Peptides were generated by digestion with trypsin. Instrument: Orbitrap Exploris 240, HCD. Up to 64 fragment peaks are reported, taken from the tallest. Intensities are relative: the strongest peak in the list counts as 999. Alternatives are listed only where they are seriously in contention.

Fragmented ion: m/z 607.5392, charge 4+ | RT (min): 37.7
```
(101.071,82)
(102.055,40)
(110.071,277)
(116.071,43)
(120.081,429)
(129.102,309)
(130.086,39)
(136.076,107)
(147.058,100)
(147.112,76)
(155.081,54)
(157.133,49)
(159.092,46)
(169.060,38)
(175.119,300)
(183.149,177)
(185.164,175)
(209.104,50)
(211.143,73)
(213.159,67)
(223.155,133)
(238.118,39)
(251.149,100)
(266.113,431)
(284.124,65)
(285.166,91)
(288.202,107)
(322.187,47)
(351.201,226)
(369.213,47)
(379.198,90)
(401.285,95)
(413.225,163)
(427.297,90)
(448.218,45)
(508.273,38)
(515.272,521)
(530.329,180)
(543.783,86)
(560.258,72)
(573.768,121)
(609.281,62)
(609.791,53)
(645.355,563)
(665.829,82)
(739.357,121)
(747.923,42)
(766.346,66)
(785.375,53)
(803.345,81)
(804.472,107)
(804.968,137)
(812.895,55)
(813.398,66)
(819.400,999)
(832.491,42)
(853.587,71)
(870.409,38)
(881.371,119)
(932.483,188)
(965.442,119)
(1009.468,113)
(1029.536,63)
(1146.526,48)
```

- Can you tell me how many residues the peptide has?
  A total of 18 residues.

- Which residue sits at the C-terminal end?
  The residue is arginine (R).

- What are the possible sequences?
  RQQM[+15.9949]QDFFLAHKDEEWFR 99%

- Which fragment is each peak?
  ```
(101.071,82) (immonium Q)
(102.055,40) (immonium E)
(110.071,277) (immonium H)
(116.071,43) (unknown)
(120.081,429) (immonium F)
(129.102,309) (unknown)
(130.086,39) (unknown)
(136.076,107) (unknown)
(147.058,100) (unknown)
(147.112,76) (unknown)
(155.081,54) (unknown)
(157.133,49) (unknown)
(159.092,46) (immonium W)
(169.060,38) (unknown)
(175.119,300) (y1)
(183.149,177) (unknown)
(185.164,175) (unknown)
(209.104,50) (unknown)
(211.143,73) (unknown)
(213.159,67) (unknown)
(223.155,133) (unknown)
(238.118,39) (unknown)
(251.149,100) (unknown)
(266.113,431) (unknown)
(284.124,65) (unknown)
(285.166,91) (b2)
(288.202,107) (unknown)
(322.187,47) (y2)
(351.201,226) (unknown)
(369.213,47) (unknown)
(379.198,90) (unknown)
(401.285,95) (unknown)
(413.225,163) (b3)
(427.297,90) (unknown)
(448.218,45) (unknown)
(508.273,38) (y3)
(515.272,521) (unknown)
(530.329,180) (unknown)
(543.783,86) (unknown)
(560.258,72) (b4)
(573.768,121) (y8++)
(609.281,62) (y9++)
(609.791,53) (unknown)
(645.355,563) (unknown)
(665.829,82) (y10++)
(739.357,121) (y11++)
(747.923,42) (unknown)
(766.346,66) (y5)
(785.375,53) (unknown)
(803.345,81) (b6)
(804.472,107) (unknown)
(804.968,137) (unknown)
(812.895,55) (y12++)
(813.398,66) (y12++ isotope)
(819.400,999) (unknown)
(832.491,42) (unknown)
(853.587,71) (unknown)
(870.409,38) (y13++)
(881.371,119) (y6)
(932.483,188) (unknown)
(965.442,119) (unknown)
(1009.468,113) (y7)
(1029.536,63) (unknown)
(1146.526,48) (y8)
```

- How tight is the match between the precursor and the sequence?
  m/z calculated: 607.5379. Resulting error: +2.1 ppm.

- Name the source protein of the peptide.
  Serrate RNA effector molecule homolog (SRRT, Q9BXP5), residues 181 to 198.